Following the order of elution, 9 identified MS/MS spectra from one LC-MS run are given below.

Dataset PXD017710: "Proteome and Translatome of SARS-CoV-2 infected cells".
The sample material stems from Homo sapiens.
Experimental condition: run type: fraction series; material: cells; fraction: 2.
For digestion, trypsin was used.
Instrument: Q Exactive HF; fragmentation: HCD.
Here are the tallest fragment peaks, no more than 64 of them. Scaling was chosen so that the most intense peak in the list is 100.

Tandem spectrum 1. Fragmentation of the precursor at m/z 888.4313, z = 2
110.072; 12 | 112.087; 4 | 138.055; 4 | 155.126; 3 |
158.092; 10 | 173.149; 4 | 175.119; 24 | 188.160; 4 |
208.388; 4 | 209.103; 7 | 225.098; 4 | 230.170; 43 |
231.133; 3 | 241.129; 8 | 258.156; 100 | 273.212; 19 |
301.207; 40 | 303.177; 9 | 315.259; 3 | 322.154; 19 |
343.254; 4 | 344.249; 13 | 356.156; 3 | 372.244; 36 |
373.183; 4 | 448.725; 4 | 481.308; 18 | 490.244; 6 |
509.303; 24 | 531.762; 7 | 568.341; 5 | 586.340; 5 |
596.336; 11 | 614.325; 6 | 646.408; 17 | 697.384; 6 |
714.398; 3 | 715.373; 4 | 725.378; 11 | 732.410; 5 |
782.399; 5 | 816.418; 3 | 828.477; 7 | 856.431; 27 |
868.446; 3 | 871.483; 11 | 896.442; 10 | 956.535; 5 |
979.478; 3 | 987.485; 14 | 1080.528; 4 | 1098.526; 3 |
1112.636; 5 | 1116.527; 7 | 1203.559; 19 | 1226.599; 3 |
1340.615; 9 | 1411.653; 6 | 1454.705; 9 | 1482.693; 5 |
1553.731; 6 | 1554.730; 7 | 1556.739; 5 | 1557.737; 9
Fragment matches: 175.119 = y1 | 322.154 = y2 | 301.207 = b1 | 372.244 = b2 | 509.303 = b3 | 596.336 = b4 | 725.378 = b5 | 782.399 = b6 | 896.442 = b7 | 448.725 = b7^2+ | 1226.599 = b11 | 1454.705 = b13 | 158.092 = y1-NH3 | 258.156 = y2-CH4SO | 373.183 = y3-CH4SO | 614.325 = y6-CH4SO | 715.373 = y7-CH4SO | 816.418 = y8-CH4SO | 987.485 = y10-CH4SO | 1116.527 = y11-CH4SO | 1203.559 = y12-CH4SO | 1340.615 = y13-CH4SO | 1411.653 = y14-CH4SO | 979.478 = b8-H2O | 490.244 = b8-H2O^2+ | 1080.528 = b9-H2O | 273.212 = a1 | 344.249 = a2 | 481.308 = a3 | 568.341 = a4 | 697.384 = a5 | 868.446 = a7 | 856.431 = prec-CH4SO^2+ | 209.103 = int(AH) | 225.098 = int(HS) | 110.072 = imm H | 112.087 = imm R-NH3 | 230.170 = whole tag
Candidate sequences:
1. [TMT6plex]-AAHSEGNTTAGLDM[Oxidation]R | 0.99
Calculated mass: 1774.8471 Da | Protein match: T-complex protein 1 subunit beta (CCT2, P78371) | Position in protein: 467-481 | Order taken from the database: T8-G11, L12-D13

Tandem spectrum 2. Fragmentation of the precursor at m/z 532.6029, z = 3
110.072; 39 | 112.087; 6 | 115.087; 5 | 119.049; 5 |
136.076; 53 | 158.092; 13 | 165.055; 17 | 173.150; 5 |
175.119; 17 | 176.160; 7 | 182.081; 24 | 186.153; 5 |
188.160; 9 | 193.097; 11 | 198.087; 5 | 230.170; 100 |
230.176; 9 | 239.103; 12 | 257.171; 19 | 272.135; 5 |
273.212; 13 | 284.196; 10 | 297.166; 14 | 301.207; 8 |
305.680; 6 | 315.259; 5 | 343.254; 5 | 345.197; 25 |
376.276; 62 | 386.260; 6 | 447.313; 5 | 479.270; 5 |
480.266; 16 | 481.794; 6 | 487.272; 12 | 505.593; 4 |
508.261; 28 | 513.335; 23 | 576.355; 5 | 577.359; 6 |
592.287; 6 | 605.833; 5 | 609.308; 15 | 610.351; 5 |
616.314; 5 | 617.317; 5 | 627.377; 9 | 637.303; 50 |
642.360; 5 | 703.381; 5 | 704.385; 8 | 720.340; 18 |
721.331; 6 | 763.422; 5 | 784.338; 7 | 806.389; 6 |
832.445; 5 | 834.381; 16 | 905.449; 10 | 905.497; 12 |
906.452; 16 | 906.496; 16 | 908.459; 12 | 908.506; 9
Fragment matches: 376.276 = y1 | 513.335 = y2 | 257.171 = y2^2+ | 627.377 = y3 | 345.197 = b1 | 508.261 = b2 | 637.303 = b3 | 784.338 = b4 | 610.351 = y3-NH3 | 305.680 = y3-NH3^2+ | 720.340 = b4-CH4SO | 834.381 = b5-CH4SO | 480.266 = a2 | 609.308 = a3 | 110.072 = imm H | 136.076 = imm Y | 230.170 = whole tag
Candidate sequences:
1. [TMT6plex]-DYEM[Oxidation]NANHK[TMT6plex] | 0.99
Calculated mass: 1594.7815 Da | Protein match: SAFB-like transcription modulator (SLTM, Q9NWH9) | Position in protein: 296-304 | Order taken from the database: N5-A6

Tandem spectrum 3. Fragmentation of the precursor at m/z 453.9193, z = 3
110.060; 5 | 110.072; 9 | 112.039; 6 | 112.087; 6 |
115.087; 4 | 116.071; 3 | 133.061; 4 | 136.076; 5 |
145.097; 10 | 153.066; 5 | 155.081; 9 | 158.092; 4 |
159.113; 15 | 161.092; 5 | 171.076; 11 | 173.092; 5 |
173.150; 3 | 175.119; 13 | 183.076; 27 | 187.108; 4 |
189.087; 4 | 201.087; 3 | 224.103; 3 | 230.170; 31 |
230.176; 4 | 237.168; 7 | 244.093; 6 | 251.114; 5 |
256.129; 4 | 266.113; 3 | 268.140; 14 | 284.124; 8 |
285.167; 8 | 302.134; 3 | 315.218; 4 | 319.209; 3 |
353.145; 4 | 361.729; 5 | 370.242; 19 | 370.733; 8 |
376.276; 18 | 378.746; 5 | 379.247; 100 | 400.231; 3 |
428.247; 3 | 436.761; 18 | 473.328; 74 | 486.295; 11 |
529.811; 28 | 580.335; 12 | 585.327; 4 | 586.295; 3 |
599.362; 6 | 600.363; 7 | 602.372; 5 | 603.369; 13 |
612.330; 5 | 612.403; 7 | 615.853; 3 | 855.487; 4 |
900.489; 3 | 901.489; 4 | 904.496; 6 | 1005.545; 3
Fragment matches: 376.276 = y1 | 473.328 = y2 | 237.168 = y2^2+ | 315.218 = y3^2+ | 379.247 = y4^2+ | 436.761 = y5^2+ | 486.295 = y6^2+ | 529.811 = y7^2+ | 580.335 = y8^2+ | 615.853 = y9^2+ | 201.087 = b2 | 302.134 = b3 | 612.403 = y3-NH3 | 370.733 = y4-NH3^2+ | 855.487 = y5-NH3 | 428.247 = y5-NH3^2+ | 183.076 = b2-H2O | 284.124 = b3-H2O | 173.092 = a2 | 159.113 = int(SV-CO) | 161.092 = int(TS-CO) | 171.076 = int(TS-H2O) | 187.108 = int(SV) | 189.087 = int(TS) | 244.093 = int(DQ) | 285.167 = int(QR) | 112.087 = imm R-NH3 | 230.170 = whole tag
Candidate sequences:
1. [Acetyl]-SATSVDQRPK[TMT6plex] | 0.99
Calculated mass: 1358.7357 Da | Protein match: YTH domain-containing family protein 3 (YTHDF3, Q7Z739) | Position in protein: 2-11 | Order taken from the database: none

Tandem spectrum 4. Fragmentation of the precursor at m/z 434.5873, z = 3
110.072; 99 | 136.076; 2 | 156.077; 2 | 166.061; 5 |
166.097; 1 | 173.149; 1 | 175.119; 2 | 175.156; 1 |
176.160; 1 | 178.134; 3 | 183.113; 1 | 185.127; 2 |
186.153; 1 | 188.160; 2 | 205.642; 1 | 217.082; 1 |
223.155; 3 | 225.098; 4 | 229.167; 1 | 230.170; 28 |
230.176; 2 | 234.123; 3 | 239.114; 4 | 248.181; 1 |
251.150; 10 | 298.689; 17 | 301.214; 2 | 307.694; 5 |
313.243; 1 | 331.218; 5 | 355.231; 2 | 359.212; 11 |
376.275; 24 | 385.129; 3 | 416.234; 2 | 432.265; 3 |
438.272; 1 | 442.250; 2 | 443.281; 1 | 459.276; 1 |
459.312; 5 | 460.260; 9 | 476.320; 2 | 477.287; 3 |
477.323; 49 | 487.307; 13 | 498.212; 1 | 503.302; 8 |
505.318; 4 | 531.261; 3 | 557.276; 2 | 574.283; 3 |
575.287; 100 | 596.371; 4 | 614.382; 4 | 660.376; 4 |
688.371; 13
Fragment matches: 376.275 = y1 | 477.323 = y2 | 614.382 = y3 | 307.694 = y3^2+ | 359.212 = b1 | 460.260 = b2 | 575.287 = b3 | 688.371 = b4 | 459.312 = y2-H2O | 596.371 = y3-H2O | 298.689 = y3-H2O^2+ | 355.231 = y4-H2O^2+ | 442.250 = b2-H2O | 557.276 = b3-H2O | 331.218 = a1 | 432.265 = a2 | 660.376 = a4 | 217.082 = int(TD) | 223.155 = int(LH-CO) | 239.114 = int(HT) | 251.150 = int(LH) | 110.072 = imm H | 230.170 = whole tag
Candidate sequences:
1. [TMT6plex]-ETDLHTK[TMT6plex] | 0.99
Calculated mass: 1300.7393 Da | Protein match: Kinesin-like protein KIF13B (KIF13B, Q9NQT8) | Position in protein: 19-25 | Order taken from the database: none

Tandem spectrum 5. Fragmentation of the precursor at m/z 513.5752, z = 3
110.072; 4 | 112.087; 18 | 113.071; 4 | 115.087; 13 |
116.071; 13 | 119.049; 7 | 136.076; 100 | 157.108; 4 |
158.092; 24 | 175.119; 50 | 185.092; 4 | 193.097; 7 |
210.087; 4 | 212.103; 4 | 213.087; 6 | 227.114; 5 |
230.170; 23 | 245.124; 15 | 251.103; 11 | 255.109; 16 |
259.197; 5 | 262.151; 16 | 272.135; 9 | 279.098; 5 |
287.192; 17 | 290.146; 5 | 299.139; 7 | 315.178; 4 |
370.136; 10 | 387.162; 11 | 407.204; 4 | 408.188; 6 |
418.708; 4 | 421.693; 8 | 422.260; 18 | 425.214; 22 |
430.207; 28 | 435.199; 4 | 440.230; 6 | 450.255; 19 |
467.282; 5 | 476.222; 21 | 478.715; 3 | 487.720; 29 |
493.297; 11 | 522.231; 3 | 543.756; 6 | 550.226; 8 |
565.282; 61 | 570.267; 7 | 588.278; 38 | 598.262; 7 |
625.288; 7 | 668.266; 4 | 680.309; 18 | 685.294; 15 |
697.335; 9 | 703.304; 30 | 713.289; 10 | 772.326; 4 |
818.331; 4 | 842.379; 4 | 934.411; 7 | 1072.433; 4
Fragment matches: 175.119 = y1 | 262.151 = y2 | 425.214 = y3 | 588.278 = y4 | 703.304 = y5 | 430.207 = y6^2+ | 487.720 = y7^2+ | 287.192 = b1 | 450.255 = b2 | 565.282 = b3 | 680.309 = b4 | 418.708 = b5^2+ | 476.222 = b6^2+ | 157.108 = y1-H2O | 158.092 = y1-NH3 | 245.124 = y2-NH3 | 407.204 = y3-H2O | 408.188 = y3-NH3 | 570.267 = y4-H2O | 685.294 = y5-H2O | 842.379 = y6-NH3 | 421.693 = y6-NH3^2+ | 478.715 = y7-H2O^2+ | 1072.433 = y8-NH3 | 934.411 = b6-NH3 | 259.197 = a1 | 422.260 = a2 | 251.103 = int(YS) | 272.135 = int(DR) | 279.098 = int(YD) | 387.162 = int(DDR) | 435.199 = int(RDY) | 550.226 = int(YDDR) | 598.262 = int(RDYY) | 112.087 = imm R-NH3 | 136.076 = imm Y | 230.170 = whole tag
Candidate sequences:
1. [TMT6plex]-GYDDRDYYSR | 0.99
Calculated mass: 1537.7000 Da | Protein match: Transformer-2 protein homolog beta (TRA2B, P62995) | Position in protein: 229-238 | Order taken from the database: none

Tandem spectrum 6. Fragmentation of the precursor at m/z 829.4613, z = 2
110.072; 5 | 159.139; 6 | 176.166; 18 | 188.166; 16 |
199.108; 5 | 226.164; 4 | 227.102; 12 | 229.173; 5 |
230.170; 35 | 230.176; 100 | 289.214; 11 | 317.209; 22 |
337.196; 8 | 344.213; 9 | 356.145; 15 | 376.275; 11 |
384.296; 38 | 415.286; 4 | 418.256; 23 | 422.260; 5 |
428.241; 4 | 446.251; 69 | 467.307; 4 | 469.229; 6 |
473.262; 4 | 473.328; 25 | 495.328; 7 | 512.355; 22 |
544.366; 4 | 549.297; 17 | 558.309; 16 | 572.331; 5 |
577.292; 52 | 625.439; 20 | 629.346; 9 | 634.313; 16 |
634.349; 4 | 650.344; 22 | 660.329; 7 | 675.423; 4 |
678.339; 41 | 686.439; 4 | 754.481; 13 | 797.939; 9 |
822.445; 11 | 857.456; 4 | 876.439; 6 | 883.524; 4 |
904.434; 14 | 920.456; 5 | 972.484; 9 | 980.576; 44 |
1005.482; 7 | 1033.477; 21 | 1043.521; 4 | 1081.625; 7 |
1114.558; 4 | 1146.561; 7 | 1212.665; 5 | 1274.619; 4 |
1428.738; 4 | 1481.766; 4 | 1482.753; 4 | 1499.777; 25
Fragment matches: 376.275 = y1 | 473.328 = y2 | 544.366 = y3 | 686.439 = y5 | 344.213 = b1 | 558.309 = b3 | 629.346 = b4 | 857.456 = b6 | 972.484 = b7 | 1043.521 = b8 | 1114.558 = b9 | 415.286 = a2 | 230.170 = whole tag
Candidate sequences:
1. [TMT6plex]-NVDAIDDAAAPK[TMT6plex] | 0.90
Calculated mass: 1656.9088 Da | Protein match: PDZ domain-containing protein 8 (PDZD8, Q8NEN9) | Position in protein: 638-649 | Order taken from the database: V2-D3, I5-D6

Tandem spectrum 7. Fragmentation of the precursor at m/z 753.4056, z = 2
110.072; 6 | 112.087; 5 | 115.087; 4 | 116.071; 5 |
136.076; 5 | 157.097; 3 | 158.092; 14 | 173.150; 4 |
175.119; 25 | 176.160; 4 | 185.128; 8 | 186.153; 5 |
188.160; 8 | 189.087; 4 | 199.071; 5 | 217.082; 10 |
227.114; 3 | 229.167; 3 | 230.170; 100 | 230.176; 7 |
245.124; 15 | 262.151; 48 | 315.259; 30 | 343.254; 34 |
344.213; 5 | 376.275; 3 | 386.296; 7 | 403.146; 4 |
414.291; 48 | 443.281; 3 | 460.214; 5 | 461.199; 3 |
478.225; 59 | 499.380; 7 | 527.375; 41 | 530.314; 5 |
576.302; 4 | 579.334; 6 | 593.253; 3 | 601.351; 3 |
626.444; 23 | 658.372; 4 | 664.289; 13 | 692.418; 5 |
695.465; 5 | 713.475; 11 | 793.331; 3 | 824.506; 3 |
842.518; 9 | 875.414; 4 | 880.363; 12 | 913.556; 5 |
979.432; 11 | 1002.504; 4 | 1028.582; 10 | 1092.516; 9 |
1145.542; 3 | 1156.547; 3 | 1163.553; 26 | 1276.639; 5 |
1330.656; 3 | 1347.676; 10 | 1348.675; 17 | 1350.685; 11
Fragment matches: 175.119 = y1 | 262.151 = y2 | 478.225 = y4 | 593.253 = y5 | 664.289 = y6 | 793.331 = y7 | 880.363 = y8 | 979.432 = y9 | 1092.516 = y10 | 1163.553 = y11 | 343.254 = b1 | 414.291 = b2 | 527.375 = b3 | 626.444 = b4 | 713.475 = b5 | 842.518 = b6 | 913.556 = b7 | 1028.582 = b8 | 158.092 = y1-NH3 | 245.124 = y2-NH3 | 460.214 = y4-H2O | 461.199 = y4-NH3 | 1145.542 = y11-H2O | 695.465 = b5-H2O | 824.506 = b6-H2O | 315.259 = a1 | 386.296 = a2 | 499.380 = a3 | 185.128 = int(AL) | 189.087 = int(SE-CO) | 199.071 = int(SE-H2O) | 217.082 = int(SE) | 403.146 = int(SEAD) | 112.087 = imm R-NH3 | 230.170 = whole tag
Candidate sequences:
1. [TMT6plex]-IALVSEADSESR | 0.99
Calculated mass: 1504.7936 Da | Protein match: Mechanosensitive cation channel TMEM63A (TMEM63A, O94886) | Position in protein: 81-92 | Order taken from the database: S9-E10

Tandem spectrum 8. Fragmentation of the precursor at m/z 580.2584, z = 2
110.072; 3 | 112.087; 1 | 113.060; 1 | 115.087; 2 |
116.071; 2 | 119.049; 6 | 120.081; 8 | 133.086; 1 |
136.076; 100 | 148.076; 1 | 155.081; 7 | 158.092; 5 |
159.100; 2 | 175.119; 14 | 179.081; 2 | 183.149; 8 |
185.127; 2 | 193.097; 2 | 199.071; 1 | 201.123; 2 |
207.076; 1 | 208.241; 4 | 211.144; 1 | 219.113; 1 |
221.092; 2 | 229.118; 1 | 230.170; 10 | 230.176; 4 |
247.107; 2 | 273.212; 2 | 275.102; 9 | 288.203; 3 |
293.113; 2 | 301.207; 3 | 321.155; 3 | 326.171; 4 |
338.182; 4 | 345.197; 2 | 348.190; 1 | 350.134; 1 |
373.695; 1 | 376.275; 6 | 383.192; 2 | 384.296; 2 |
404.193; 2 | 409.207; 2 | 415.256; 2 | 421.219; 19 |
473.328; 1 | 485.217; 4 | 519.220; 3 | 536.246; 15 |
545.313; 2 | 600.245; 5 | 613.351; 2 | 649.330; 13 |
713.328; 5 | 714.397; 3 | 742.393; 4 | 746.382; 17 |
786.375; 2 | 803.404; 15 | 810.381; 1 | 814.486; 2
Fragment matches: 175.119 = y1 | 338.182 = y2 | 485.217 = y3 | 600.245 = y4 | 713.328 = y5 | 810.381 = y6 | 293.113 = b2 | 350.134 = b3 | 158.092 = y1-NH3 | 321.155 = y2-NH3 | 421.219 = y3-CH4SO | 536.246 = y4-CH4SO | 649.330 = y5-CH4SO | 746.382 = y6-CH4SO | 803.404 = y7-CH4SO | 275.102 = b2-H2O | 155.081 = int(GP) | 183.149 = int(PL-CO) | 193.097 = int(YG-CO) | 201.123 = int(LD-CO) | 211.144 = int(PL) | 221.092 = int(YG) | 229.118 = int(LD) | 326.171 = int(PLD) | 383.192 = int(GPLD) | 112.087 = imm R-NH3 | 136.076 = imm Y
Candidate sequences:
1. [Acetyl]-SYGPLDM[Oxidation]YR | 0.99
Calculated mass: 1158.5016 Da | Protein match: Syntaxin-12 (STX12, Q86Y82) | Position in protein: 2-10 | Order taken from the database: S1-Y2

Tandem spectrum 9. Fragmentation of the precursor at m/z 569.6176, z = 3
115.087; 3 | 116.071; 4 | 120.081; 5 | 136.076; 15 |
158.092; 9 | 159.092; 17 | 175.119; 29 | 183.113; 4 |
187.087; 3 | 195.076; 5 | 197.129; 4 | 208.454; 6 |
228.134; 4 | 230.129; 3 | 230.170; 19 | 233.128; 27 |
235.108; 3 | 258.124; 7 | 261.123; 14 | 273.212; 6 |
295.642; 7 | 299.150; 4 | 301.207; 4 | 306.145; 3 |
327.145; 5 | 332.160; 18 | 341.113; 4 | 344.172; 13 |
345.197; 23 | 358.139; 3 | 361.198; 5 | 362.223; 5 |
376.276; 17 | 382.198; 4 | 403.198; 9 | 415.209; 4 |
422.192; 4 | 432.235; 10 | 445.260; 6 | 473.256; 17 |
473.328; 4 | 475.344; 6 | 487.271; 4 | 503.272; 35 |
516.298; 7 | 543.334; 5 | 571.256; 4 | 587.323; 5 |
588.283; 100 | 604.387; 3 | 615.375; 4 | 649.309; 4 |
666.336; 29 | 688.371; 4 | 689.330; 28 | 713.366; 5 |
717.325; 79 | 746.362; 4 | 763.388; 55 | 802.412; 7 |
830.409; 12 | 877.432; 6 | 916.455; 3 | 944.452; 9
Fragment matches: 175.119 = y1 | 361.198 = y2 | 432.235 = y3 | 503.272 = y4 | 666.336 = y5 | 763.388 = y6 | 382.198 = y6^2+ | 877.432 = y7 | 345.197 = b1 | 473.256 = b2 | 588.283 = b3 | 717.325 = b4 | 830.409 = b5 | 944.452 = b6 | 158.092 = y1-NH3 | 344.172 = y2-NH3 | 415.209 = y3-NH3 | 649.309 = y5-NH3 | 746.362 = y6-NH3 | 571.256 = b3-NH3 | 445.260 = a2 | 689.330 = a4 | 802.412 = a5 | 916.455 = a6 | 228.134 = int(LN) | 230.129 = int(AW-CO) | 233.128 = int(PY-CO) | 235.108 = int(YA) | 258.124 = int(AW) | 261.123 = int(PY) | 306.145 = int(YAA) | 332.160 = int(PYA) | 403.198 = int(PYAA) | 136.076 = imm Y | 159.092 = imm W | 230.170 = whole tag
Candidate sequences:
1. [TMT6plex]-DQDELNPYAAWR | 0.99
Calculated mass: 1705.8263 Da | Protein match: Mitochondrial import inner membrane translocase subunit TIM44 (TIMM44, O43615) | Position in protein: 428-439 | Order taken from the database: none